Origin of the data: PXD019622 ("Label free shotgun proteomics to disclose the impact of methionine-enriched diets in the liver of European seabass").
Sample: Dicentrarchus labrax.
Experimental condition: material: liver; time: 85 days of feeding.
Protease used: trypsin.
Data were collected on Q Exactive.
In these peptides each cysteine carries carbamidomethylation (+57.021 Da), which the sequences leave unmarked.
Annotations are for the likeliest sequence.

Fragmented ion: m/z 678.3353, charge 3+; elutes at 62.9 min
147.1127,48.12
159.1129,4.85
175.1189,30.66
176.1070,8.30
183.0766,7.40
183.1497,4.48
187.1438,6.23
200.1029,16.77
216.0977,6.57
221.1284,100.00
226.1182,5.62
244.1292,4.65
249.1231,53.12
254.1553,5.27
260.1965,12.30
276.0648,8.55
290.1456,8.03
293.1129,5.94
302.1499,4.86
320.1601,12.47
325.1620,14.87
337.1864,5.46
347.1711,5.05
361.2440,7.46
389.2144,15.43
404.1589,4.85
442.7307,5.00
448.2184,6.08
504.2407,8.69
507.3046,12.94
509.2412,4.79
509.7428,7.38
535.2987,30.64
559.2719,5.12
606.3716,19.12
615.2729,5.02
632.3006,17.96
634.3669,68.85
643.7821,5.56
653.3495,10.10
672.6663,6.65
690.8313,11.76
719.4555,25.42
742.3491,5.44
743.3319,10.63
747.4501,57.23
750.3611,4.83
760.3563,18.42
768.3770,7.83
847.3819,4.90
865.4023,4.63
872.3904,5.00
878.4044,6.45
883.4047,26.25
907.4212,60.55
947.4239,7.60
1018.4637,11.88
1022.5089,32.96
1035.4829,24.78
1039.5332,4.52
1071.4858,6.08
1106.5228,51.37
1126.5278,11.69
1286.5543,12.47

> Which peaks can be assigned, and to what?
* 147.1127 = y1
* 260.1965 = y2
* 361.2440 = y3
* 653.3495 = y5
* 768.3770 = y6
* 883.4047 = y7
* 1126.5278 = y9
* 1286.5543 = y10
* 643.7821 = y10++
* 325.1620 = b3
* 535.2987 = b5
* 634.3669 = b6
* 747.4501 = b7
* 1022.5089 = b9
* 690.8313 = b12++
* 750.3611 = y6-H2O
* 878.4044 = b15-H2O++
* 507.3046 = a5
* 606.3716 = a6
* 719.4555 = a7
* 672.6663 = precursor-NH3+++
* 404.1589 = internal CDK

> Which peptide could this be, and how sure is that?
{"[Gln->pyro-Glu]-QGRPIVICDKDDYETIK": "99%"}
Another precursor seems to contribute: TFAQFQQDVDR, charge 2, m/z 677.82; its peaks: y1 175.1189, b2 249.1231, y2 290.1456, b3 320.1601, y3 389.2144, b4 448.2184, y4 504.2407, y5 632.3006, y6 760.3563, y7 907.4212, y8 1035.4829, y9 1106.5228